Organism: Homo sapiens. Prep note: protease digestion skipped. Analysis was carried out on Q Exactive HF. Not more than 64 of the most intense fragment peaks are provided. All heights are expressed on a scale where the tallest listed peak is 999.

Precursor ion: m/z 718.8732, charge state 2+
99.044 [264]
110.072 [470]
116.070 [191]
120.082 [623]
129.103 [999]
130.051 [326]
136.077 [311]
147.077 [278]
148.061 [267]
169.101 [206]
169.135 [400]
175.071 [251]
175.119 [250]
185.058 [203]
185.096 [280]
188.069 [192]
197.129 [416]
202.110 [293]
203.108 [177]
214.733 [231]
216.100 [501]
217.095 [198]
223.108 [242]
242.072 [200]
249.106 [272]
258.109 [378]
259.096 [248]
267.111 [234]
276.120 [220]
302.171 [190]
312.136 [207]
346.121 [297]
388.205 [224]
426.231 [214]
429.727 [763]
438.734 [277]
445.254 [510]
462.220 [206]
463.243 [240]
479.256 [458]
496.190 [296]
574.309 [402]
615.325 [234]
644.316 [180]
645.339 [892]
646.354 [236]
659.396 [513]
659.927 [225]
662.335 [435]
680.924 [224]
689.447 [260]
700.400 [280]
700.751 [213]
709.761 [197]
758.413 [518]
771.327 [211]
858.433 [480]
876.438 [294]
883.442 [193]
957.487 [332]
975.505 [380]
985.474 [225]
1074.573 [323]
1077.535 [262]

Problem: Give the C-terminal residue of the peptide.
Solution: E, glutamate.

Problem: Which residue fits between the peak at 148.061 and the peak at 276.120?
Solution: It works out to 128.059, which fits glutamine (Q) (residue mass 128.059).

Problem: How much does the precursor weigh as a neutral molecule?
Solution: 1435.732 Da, i.e. (m/z − 1.00728) × 2.

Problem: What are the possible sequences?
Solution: HEPVAGAITVVSQE, almost certain, 98%

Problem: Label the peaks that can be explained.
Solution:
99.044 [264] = n/a
110.072 [470] = immonium H
116.070 [191] = n/a
120.082 [623] = n/a
129.103 [999] = n/a
130.051 [326] = y1-H2O
136.077 [311] = n/a
147.077 [278] = n/a
148.061 [267] = y1
169.101 [206] = n/a
169.135 [400] = n/a
175.071 [251] = n/a
175.119 [250] = n/a
185.058 [203] = n/a
185.096 [280] = n/a
188.069 [192] = n/a
197.129 [416] = n/a
202.110 [293] = n/a
203.108 [177] = n/a
214.733 [231] = n/a
216.100 [501] = n/a
217.095 [198] = n/a
223.108 [242] = n/a
242.072 [200] = n/a
249.106 [272] = n/a
258.109 [378] = y2-H2O
259.096 [248] = y2-NH3
267.111 [234] = b2
276.120 [220] = y2
302.171 [190] = n/a
312.136 [207] = n/a
346.121 [297] = y3-NH3
388.205 [224] = b8 2+
426.231 [214] = n/a
429.727 [763] = b9-H2O 2+
438.734 [277] = b9 2+
445.254 [510] = n/a
462.220 [206] = y4
463.243 [240] = n/a
479.256 [458] = b10-H2O 2+
496.190 [296] = n/a
574.309 [402] = n/a
615.325 [234] = n/a
644.316 [180] = b7-H2O
645.339 [892] = b13 2+
646.354 [236] = n/a
659.396 [513] = n/a
659.927 [225] = n/a
662.335 [435] = b7
680.924 [224] = n/a
689.447 [260] = n/a
700.400 [280] = n/a
700.751 [213] = n/a
709.761 [197] = n/a
758.413 [518] = n/a
771.327 [211] = n/a
858.433 [480] = b9-H2O
876.438 [294] = n/a
883.442 [193] = n/a
957.487 [332] = y10-NH3
975.505 [380] = n/a
985.474 [225] = n/a
1074.573 [323] = b11
1077.535 [262] = n/a

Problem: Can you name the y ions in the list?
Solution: y1, y2 and y4.

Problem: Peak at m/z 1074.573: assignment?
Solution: m/z 1074.573: b11, the first 11 residues (HEPVAGAITVV), charge 1+.